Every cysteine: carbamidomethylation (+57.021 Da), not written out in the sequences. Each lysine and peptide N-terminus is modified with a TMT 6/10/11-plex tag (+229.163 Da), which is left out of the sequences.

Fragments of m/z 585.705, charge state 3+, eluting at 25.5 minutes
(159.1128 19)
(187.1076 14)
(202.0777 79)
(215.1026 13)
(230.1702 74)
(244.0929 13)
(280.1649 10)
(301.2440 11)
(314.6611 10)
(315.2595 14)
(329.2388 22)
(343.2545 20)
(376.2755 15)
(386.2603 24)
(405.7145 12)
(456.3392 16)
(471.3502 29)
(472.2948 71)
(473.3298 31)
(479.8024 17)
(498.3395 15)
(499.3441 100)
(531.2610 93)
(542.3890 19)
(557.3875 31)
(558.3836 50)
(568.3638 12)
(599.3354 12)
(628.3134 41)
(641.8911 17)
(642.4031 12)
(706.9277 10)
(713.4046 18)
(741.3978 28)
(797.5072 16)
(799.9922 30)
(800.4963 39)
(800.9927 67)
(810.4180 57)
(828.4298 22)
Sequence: IEEKPLNPK
Est. probability: 0.98
Mods: only the fixed ones
Elemental formula: C72[13C]12H142N15[15N]3O21
Theoretical neutral mass: 1754.0911 Da
Backbone bonds with an ion: 5 of 8
Protein match: Glucose-1-phosphate thymidylyltransferase (rfbA, A0A411DR41)
Order not fixed by the main ion series: E3-K4, P5-N7
Fragment assignments:
(159.1128 19) "?"
(187.1076 14) "?"
(202.0777 79) "?"
(215.1026 13) "?"
(230.1702 74) "cleaved tag"
(244.0929 13) "?"
(280.1649 10) "?"
(301.2440 11) "?"
(314.6611 10) "?"
(315.2595 14) "a1"
(329.2388 22) "?"
(343.2545 20) "b1"
(376.2755 15) "y1"
(386.2603 24) "?"
(405.7145 12) "?"
(456.3392 16) "?"
(471.3502 29) "?"
(472.2948 71) "b2"
(473.3298 31) "y2"
(479.8024 17) "b4^2"
(498.3395 15) "?"
(499.3441 100) "?"
(531.2610 93) "?"
(542.3890 19) "?"
(557.3875 31) "?"
(558.3836 50) "?"
(568.3638 12) "?"
(599.3354 12) "?"
(628.3134 41) "?"
(641.8911 17) "b7^2"
(642.4031 12) "y7^2"
(706.9277 10) "y8^2"
(713.4046 18) "?"
(741.3978 28) "?"
(797.5072 16) "y5"
(799.9922 30) "?"
(800.4963 39) "?"
(800.9927 67) "?"
(810.4180 57) "?"
(828.4298 22) "?"

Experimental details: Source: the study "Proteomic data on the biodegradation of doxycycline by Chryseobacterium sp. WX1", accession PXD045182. The sample was taken from Chryseobacterium sp. P567. Sample conditions: strain: WX1; material: cells; time: 24 h; medium: doxycycline degradation medium. Peptides were produced with trypsin as the protease. Spectra were recorded on Orbitrap Exploris 480 using HCD fragmentation.